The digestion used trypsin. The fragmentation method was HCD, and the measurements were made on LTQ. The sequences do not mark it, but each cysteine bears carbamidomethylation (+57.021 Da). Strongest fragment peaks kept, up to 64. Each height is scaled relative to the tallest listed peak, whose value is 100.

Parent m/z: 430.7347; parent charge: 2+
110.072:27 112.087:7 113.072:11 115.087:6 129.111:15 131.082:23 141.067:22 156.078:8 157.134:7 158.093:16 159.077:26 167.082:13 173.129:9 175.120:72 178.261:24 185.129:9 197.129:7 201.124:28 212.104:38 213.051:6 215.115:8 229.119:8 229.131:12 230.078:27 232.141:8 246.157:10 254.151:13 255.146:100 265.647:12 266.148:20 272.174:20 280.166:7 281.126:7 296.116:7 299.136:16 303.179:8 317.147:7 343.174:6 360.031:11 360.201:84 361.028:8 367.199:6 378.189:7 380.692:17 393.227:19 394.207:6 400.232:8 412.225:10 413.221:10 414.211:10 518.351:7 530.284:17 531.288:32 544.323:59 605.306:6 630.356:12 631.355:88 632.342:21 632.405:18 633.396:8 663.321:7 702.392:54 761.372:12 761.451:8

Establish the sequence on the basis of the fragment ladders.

The precursor ion (m/z 430.7347, charge 2+) has a neutral mass of 859.455 Da.

y ladder, read from the C-terminal end, beginning with water plus a proton (19.018):
y1 175.120: +156.102 = R
y2 232.141: +57.021 = G
y3 303.179: +71.038 = A
y4 360.201: +57.022 = G
y6 544.323: +184.122 = a mass that would fit A + L/I
y7 631.355: +87.032 = S
y8 702.392: +71.037 = A
MH+ - last y ion: 158.07 = a mass that would fit A + S, or G + T

b series from the N-terminal end, starting value H+ (1.007):
b2 159.077: +158.070 = a mass that would fit A + S, or G + T
b4 317.147: +158.070 = a mass that would fit A + S, or G + T

Partial sequence: [gap 158.070]AS[gap 184.122]GAGR.

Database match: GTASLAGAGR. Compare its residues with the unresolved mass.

158.070: GT, 158.069 by calculation
184.122: LA, 184.121 by calculation
Its calculated mass is 859.451 Da, and the precursor gives 859.455.

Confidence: secure, 99%
What each peak is:
* 175.120 = y1
* 232.141 = y2
* 303.179 = y3
* 360.201 = y4
* 544.323 = y6
* 631.355 = y7
* 702.392 = y8
* 159.077 = b2
* 317.147 = b4
* 158.093 = y1-NH3
* 215.115 = y2-NH3
* 343.174 = y4-NH3
* 414.211 = y5-NH3
* 141.067 = b2-H2O
* 212.104 = b3-H2O
* 299.136 = b4-H2O
* 412.225 = b5-H2O
* 131.082 = a2
* 157.134 = internal LA-CO
* 173.129 = internal SL-CO
* 185.129 = internal LA
* 201.124 = internal SL
* 112.087 = imm R-NH3